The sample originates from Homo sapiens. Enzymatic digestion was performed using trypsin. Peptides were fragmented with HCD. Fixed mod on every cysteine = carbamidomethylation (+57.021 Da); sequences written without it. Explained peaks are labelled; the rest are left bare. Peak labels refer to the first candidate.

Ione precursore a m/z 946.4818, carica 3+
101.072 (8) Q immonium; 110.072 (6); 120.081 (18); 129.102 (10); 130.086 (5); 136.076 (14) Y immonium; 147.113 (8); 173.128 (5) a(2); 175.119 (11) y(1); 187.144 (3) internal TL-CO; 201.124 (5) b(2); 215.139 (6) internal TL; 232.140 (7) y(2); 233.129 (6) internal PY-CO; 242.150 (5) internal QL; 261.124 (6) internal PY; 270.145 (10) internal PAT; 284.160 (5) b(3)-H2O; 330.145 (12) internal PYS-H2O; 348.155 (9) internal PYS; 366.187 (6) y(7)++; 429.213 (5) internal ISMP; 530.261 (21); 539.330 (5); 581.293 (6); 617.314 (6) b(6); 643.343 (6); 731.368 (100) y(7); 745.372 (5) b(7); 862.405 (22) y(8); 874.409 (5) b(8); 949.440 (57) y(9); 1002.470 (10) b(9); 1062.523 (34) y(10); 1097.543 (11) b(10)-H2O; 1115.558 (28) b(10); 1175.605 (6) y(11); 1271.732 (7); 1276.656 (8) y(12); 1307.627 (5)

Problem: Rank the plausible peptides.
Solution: LSTESVQEQLPYSVTLISMPATTEGR [99%]

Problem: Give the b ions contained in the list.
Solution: b2, b6, b7, b8, b9 and b10.